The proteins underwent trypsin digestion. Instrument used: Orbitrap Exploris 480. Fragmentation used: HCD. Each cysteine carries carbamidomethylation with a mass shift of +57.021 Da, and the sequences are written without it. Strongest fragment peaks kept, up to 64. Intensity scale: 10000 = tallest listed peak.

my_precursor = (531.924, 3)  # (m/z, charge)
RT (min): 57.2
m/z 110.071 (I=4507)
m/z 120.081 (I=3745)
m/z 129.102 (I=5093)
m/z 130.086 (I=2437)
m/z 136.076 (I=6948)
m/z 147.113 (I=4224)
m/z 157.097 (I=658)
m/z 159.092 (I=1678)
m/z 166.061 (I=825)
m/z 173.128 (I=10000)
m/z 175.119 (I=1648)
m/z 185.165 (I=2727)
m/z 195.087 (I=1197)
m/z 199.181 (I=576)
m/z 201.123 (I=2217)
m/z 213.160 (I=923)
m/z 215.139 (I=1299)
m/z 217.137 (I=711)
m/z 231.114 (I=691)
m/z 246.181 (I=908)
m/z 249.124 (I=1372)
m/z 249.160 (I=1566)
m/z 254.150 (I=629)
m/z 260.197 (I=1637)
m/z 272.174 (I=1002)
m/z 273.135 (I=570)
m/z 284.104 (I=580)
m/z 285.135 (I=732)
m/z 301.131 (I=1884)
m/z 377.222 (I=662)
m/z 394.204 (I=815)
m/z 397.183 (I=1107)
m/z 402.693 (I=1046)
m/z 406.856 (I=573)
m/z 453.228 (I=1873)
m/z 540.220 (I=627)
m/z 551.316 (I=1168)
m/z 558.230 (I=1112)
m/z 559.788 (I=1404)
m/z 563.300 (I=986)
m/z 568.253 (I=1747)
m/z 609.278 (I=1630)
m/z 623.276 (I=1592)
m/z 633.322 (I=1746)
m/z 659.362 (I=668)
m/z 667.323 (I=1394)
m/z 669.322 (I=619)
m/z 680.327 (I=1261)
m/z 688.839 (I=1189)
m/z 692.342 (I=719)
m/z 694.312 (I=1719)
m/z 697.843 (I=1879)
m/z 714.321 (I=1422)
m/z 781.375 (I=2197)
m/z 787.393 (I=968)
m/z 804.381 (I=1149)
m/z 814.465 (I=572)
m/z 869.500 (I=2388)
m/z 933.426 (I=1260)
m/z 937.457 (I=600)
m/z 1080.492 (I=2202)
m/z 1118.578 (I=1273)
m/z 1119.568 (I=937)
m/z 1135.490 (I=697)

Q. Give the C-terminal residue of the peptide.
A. Residue: lysine (K).

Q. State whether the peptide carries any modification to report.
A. No.

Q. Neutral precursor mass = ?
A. 1592.750 Da [(m/z − 1.00728) × 3].

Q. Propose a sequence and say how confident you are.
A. GHFDTVGVDDFGSIK (confidence 0.99)

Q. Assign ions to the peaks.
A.
m/z 110.07: immonium H
m/z 120.08: immonium F
m/z 129.10: y1-H2O
m/z 130.09: y1-NH3
m/z 147.11: y1
m/z 195.09: b2
m/z 260.20: y2
m/z 540.22: b5-H2O
m/z 551.32: y5
m/z 558.23: b5
m/z 714.32: b7
m/z 781.38: y7
m/z 937.46: y9
m/z 1119.57: y11-H2O

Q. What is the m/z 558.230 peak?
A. The peak at m/z 558.230 comes from b5, that is, the first 5 residues (GHFDT), charge 1+.

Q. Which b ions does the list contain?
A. b2, b5 and b7.